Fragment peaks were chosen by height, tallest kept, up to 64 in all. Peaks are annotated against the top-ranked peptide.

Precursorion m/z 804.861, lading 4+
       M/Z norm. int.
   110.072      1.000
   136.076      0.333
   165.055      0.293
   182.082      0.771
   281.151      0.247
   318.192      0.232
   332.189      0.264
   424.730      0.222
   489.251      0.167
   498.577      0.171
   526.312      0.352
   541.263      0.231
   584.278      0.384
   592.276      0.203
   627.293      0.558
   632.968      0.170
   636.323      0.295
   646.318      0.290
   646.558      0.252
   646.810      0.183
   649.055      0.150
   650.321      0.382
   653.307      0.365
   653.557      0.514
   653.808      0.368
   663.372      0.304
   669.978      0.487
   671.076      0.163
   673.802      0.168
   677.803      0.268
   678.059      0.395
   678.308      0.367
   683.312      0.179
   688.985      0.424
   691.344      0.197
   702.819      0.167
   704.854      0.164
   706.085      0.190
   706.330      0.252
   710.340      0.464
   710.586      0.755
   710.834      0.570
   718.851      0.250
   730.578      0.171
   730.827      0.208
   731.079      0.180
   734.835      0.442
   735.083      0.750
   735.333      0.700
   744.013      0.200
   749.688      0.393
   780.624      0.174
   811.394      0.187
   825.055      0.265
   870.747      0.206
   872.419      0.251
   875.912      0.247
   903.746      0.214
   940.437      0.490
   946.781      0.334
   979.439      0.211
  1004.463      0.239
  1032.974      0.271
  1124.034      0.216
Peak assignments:
ion	m/z
imm(H)	110.072
y1+	182.082
b16+++	627.293
b16++	940.437
b17+++	669.978
b12-NH3++	710.340
b18+++	688.985
b15+++	584.278
b11++	650.321
b4+	526.312
imm(Y)	136.076
b5+	663.372
y5+	646.318
b18++	1032.974
b5++	332.189
y7+	872.419
b12++	718.851
b15++	875.912
y2+	281.151
b17++	1004.463
b14+++	541.263
b7++	424.730
b20-H3PO4++	1124.034
b25+++	979.439
internal PEHVE	592.276
internal PEHVEV	691.344
b14++	811.394
b13+++	498.577
b8++	489.251
Candidates, best first: {"RQQLHGQEQGHHGQEEQGLS(+79.97)PEHVEVY": "99%"}
Modified residues: phosphorylation on S20 | Elemental formula: C132H199N44O49P | Theoretical neutral mass: 3215.4170 Da | Intensity explained: 48% | Bonds covered: 16 of 26 | Protein: Protamine-2 (PRM2, P04554) | Residues: 18-44

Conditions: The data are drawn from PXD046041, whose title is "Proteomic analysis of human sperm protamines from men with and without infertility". Organism(s): Homo sapiens. Sample conditions: material: sperm; extract: acid-extracted protamines, gel bands of protamine 1 and 2. For digestion, chymotrypsin was used. Measured on Orbitrap Fusion Lumos.